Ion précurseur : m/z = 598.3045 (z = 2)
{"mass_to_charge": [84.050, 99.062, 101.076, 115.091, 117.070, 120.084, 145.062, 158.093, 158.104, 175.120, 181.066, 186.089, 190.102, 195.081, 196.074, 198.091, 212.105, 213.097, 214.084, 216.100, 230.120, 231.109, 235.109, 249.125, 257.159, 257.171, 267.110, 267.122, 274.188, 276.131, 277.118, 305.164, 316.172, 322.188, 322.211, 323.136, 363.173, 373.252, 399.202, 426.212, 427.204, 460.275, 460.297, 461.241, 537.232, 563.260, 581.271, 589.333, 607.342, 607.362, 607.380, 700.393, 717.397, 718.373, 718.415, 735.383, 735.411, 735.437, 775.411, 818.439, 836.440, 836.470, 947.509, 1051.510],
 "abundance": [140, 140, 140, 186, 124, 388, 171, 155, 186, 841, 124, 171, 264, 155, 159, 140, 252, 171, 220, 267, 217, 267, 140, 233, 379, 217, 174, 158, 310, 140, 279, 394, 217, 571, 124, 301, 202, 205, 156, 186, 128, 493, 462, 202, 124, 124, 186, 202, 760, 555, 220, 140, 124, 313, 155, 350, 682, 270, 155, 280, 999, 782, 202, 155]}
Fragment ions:
175.120: y1 +R
274.188: y2 +V
373.252: y3 +V
460.297: y4 +S
607.362: y5 +F
735.411: y6 +Q
836.470: y7 +T
145.062: b2 +GS
158.093: y1-NH3
257.159: y2-NH3
717.397: y6-H2O
818.439: y7-H2O
947.509: y8-NH3
214.084: b3-H2O
120.084: imm(F)
Likeliest peptide: GSSQTQFSVVR 99%
Mods: none | Elemental formula: C50H82N16O18 | Explained intensity: 33% | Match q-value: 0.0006 | From protein: UDP-N-acetylglucosamine 4,6-dehydratase (inverting) (pseB, O25511) | Taxon: Helicobacter pylori | Neutral mass: 1194.594 Da

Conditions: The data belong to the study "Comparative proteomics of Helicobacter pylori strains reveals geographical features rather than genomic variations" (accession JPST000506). Recorded for this sample: organism: Helicobacter pylori. Proteolytic enzyme: trypsin.